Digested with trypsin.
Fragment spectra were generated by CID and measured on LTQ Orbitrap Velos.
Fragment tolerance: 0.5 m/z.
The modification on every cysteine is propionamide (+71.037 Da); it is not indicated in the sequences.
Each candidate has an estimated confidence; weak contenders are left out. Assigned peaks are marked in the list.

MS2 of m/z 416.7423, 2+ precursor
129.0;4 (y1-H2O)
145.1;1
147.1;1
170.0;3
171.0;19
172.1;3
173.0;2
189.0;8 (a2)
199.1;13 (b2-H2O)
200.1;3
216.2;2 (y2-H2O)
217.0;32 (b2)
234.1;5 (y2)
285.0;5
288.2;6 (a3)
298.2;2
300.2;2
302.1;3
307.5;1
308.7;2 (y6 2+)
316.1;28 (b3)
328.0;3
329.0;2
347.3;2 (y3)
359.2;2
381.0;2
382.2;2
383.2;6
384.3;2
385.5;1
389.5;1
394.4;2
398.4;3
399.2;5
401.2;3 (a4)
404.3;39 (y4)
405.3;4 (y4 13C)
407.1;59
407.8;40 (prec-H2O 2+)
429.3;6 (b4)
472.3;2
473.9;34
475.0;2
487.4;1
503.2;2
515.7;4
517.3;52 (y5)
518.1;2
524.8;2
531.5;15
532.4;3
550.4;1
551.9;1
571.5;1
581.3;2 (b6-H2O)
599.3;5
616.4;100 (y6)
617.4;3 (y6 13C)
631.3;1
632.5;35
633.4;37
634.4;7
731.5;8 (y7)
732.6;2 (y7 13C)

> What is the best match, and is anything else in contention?
TDVLGISK, 0.99

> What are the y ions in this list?
y2, y3, y4, y5, y6 and y7.

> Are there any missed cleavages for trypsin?
No.

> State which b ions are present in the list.
b2, b3 and b4.

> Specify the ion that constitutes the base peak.
m/z 616.4 is due to y6, that is, the last 6 residues (VLGISK), charge 1+.